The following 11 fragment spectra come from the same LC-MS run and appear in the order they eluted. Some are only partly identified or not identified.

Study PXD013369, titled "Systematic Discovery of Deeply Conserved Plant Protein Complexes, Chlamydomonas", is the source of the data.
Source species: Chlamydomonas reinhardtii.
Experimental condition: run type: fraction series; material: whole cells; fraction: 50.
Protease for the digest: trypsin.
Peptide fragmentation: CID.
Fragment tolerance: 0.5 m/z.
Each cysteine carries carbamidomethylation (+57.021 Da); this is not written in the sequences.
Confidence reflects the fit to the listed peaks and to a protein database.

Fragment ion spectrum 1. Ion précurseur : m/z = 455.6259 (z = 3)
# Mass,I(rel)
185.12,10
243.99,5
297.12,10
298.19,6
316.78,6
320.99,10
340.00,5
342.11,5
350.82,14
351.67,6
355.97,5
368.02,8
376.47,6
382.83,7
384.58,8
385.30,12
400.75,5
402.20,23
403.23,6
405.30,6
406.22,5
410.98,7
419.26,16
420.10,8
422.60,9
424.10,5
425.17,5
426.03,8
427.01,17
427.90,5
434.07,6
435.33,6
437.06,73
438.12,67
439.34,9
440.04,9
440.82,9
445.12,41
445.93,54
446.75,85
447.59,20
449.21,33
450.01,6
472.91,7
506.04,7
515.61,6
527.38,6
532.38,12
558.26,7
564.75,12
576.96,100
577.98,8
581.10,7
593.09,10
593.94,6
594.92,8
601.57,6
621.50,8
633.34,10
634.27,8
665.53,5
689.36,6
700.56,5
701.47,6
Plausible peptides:
* VLVKPKPAAAATAK (prob. 35%)
Neutral mass: 1363.856 Da
Assigned peaks:
  185.12 a2
  350.82 y8 2+
  385.30 y12 3+
  527.38 y11 2+
  532.38 y6
  576.96 y12 2+
  633.34 y13 2+
  665.53 b6
  700.56 y8

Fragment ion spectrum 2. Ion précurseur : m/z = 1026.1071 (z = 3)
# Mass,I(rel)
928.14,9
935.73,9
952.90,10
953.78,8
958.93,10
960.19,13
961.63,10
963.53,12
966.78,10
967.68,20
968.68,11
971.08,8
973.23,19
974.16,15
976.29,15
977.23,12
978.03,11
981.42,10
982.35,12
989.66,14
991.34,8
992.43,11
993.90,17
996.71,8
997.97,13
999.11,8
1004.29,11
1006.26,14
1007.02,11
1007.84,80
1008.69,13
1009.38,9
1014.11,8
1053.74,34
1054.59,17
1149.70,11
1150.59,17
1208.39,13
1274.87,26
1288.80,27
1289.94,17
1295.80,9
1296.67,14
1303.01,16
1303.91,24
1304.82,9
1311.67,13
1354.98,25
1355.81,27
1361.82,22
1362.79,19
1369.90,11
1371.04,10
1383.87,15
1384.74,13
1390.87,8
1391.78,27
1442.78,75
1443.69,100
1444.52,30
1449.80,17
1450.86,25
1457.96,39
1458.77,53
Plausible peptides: unidentified
Neutral mass: 3075.299 Da

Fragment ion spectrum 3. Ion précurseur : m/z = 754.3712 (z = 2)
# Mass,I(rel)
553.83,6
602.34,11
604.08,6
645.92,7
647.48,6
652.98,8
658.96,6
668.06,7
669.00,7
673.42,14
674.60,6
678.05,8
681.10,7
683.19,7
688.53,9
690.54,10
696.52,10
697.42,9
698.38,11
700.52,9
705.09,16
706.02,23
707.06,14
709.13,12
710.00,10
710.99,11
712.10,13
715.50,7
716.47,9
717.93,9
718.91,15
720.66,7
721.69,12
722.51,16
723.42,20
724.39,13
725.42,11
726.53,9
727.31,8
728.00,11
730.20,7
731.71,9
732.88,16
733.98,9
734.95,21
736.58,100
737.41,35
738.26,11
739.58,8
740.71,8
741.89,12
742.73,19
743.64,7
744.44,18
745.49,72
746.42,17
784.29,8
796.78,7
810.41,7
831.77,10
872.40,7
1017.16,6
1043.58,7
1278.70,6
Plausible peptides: no reliable match
Neutral mass: 1506.728 Da

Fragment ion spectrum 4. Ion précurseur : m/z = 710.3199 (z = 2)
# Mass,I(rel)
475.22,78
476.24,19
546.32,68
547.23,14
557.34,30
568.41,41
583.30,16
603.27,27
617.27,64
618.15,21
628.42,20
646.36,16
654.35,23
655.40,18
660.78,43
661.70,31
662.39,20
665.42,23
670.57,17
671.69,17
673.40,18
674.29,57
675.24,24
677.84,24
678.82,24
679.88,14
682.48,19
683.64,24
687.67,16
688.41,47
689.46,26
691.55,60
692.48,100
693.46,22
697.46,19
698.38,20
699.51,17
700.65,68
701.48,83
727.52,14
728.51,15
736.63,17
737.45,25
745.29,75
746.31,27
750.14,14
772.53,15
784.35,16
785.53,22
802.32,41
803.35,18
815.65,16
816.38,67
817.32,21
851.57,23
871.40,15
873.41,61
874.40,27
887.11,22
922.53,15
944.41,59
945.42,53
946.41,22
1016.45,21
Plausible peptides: no confident match
Neutral mass: 1418.625 Da

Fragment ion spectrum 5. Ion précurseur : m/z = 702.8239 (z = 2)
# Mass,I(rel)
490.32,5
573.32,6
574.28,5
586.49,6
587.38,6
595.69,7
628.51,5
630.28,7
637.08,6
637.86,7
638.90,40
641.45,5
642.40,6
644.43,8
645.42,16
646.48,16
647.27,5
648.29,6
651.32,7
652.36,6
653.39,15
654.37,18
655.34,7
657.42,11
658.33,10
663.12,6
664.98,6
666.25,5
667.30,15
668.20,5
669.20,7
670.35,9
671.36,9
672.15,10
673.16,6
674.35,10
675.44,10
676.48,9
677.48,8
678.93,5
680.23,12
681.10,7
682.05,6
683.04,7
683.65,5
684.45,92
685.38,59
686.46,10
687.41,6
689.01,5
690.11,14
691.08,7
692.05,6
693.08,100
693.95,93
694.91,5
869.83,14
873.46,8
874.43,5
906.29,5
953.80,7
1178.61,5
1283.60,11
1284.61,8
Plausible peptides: no peptide assigned
Neutral mass: 1403.633 Da

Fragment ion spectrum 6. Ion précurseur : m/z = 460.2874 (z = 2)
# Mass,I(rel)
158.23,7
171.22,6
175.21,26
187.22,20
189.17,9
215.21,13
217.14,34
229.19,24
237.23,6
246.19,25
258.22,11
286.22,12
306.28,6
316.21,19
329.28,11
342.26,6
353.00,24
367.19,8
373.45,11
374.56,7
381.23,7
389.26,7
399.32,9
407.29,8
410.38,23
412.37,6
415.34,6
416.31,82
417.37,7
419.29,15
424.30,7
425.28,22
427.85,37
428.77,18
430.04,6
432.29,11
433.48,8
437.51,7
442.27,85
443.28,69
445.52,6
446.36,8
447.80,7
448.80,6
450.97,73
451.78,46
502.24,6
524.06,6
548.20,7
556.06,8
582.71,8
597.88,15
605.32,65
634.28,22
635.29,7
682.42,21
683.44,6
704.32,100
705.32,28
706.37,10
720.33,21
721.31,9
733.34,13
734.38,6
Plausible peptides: unassigned
Neutral mass: 918.560 Da

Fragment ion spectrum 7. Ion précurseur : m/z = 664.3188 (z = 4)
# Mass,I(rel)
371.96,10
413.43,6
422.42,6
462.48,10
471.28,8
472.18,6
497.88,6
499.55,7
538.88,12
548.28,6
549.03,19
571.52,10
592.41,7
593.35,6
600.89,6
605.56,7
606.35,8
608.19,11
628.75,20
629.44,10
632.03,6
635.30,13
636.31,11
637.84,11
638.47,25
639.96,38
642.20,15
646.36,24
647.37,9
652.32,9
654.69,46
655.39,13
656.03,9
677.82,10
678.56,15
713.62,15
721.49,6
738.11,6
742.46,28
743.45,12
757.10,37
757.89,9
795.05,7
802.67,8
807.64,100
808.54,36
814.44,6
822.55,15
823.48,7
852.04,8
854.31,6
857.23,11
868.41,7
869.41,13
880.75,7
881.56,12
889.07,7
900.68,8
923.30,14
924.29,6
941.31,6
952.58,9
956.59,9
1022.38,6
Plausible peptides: unidentified
Neutral mass: 2653.246 Da

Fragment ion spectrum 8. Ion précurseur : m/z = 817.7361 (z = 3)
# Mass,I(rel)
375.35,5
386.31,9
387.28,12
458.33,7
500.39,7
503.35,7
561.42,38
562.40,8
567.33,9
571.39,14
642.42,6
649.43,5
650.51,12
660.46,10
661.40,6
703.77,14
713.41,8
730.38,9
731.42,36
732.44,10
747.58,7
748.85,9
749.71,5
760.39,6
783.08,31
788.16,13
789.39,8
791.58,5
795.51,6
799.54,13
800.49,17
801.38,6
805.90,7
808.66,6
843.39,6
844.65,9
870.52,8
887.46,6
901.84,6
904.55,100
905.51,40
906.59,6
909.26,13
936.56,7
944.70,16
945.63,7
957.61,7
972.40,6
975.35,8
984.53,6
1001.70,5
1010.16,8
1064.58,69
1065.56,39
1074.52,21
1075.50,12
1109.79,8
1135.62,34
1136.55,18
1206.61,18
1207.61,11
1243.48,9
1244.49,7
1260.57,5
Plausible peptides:
* AYSELAEINKGQYNGYFTQVR (prob. 80%)
Neutral mass: 2450.186 Da
Assigned peaks:
  503.35 y4
  650.51 y5
  788.16 y13 2+
  791.58 b14 2+
  795.51 y6-H2O
  844.65 y14 2+
  870.52 y7
  909.26 y15 2+
  944.70 y16 2+
  984.53 y8

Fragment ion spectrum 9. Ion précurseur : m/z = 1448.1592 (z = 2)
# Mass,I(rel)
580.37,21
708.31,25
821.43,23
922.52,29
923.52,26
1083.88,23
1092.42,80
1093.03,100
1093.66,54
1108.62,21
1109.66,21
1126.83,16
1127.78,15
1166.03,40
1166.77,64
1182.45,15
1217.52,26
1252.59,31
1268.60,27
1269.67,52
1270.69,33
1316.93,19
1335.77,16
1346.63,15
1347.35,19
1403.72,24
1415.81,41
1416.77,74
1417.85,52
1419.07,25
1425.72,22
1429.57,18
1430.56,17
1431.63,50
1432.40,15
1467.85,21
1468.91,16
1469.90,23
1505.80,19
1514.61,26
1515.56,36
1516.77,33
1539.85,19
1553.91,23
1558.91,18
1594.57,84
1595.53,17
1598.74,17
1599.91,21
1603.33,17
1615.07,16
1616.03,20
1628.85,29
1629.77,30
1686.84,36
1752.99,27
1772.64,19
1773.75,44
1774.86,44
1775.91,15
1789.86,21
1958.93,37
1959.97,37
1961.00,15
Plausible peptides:
* TYEATFPQGQSGNVFCWTLQYQGGR (prob. 99%)
PTMs: only the fixed ones
Species: Chlamydomonas reinhardtii
Neutral mass: 2894.304 Da
Order not fixed by the main ion series: T1-T5, P7-Q10, S11-G12, Y21-R25
Assigned peaks:
  580.37 y5
  708.31 y6
  821.43 y7
  922.52 y8
  1092.42 y19 2+
  1108.62 y9
  1166.03 y20 2+
  1182.45 a11
  1268.60 y10
  1415.81 y11
  1514.61 y12
  1628.85 y13
  1629.77 y13 isotope
  1772.64 y15

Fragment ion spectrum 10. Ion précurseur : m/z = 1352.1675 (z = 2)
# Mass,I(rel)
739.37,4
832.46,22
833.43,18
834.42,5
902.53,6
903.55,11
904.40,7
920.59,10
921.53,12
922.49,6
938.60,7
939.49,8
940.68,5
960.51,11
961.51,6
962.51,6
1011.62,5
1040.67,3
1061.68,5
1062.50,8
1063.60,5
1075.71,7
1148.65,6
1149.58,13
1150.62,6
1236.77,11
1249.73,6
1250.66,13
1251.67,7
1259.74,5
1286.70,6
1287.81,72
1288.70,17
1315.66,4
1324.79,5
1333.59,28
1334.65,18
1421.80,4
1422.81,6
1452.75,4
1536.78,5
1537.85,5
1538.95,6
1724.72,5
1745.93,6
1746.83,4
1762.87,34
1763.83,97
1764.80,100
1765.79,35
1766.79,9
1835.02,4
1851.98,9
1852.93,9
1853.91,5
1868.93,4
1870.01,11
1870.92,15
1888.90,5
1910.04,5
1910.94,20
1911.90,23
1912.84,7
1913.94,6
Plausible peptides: not identified
Neutral mass: 2702.320 Da

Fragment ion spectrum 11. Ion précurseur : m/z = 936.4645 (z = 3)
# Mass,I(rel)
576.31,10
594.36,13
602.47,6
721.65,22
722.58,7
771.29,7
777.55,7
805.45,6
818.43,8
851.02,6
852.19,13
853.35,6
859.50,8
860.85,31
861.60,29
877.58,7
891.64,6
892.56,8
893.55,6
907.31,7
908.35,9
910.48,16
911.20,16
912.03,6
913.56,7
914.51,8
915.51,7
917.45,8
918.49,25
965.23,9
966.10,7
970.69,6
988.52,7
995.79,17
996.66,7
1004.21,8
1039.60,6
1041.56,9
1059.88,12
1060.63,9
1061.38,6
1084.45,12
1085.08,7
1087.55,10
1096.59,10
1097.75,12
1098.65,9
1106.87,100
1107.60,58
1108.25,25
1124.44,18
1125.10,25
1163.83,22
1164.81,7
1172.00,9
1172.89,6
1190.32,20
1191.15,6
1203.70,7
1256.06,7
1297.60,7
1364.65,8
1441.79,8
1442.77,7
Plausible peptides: no reliable match
Neutral mass: 2806.372 Da